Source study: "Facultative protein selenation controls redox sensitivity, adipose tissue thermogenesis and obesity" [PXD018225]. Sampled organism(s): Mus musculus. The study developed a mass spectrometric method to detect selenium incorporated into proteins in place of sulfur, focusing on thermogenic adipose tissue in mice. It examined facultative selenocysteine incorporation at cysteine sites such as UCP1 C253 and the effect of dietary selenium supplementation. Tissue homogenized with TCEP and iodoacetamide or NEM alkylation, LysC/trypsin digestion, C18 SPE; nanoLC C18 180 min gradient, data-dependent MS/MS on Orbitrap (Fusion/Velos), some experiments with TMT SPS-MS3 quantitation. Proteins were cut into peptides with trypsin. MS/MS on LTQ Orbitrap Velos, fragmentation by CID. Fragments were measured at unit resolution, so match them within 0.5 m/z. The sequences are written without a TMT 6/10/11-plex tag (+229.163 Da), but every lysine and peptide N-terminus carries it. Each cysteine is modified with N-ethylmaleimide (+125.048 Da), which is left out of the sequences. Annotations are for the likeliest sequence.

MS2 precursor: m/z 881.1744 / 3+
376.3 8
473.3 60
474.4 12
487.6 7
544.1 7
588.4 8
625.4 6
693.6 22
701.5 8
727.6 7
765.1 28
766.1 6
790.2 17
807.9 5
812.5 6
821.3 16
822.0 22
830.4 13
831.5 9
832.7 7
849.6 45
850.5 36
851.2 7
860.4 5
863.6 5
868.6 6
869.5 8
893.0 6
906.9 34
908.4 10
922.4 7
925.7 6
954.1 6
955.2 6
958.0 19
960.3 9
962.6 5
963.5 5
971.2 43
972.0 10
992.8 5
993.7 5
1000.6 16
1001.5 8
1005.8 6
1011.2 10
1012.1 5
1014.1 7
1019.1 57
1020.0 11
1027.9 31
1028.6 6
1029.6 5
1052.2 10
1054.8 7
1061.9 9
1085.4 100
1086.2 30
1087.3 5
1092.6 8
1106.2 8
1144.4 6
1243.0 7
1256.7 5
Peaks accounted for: 1085.4 (b17++), 473.3 (y2), 849.6 (b13++), 971.2 (b15++), 906.9 (b14++), 1027.9 (b16++), 765.1 (b11++), 693.6 (y10++ or b10++), 1000.6 (y7), 821.3 (b12++), 830.4 (y5), 474.4 (y2 13C), 831.5 (y5 13C), 1001.5 (y7 13C), 376.3 (y1), 701.5 (y4), 588.4 (y3)
What it could be:
#1 RPFTQNLGLEE[Methyl]LGIELDPK - 45%
#2 RPFTQNLGLE[Methyl]ELGIELDPK - 40%
Too few site-determining ions to place the modification firmly.
Source protein: Dihydrolipoyl dehydrogenase, mitochondrial (Dld, O08749)
Residues: 316-334
Protein's organism: Mus musculus
Precursor neutral mass: 2640.501 Da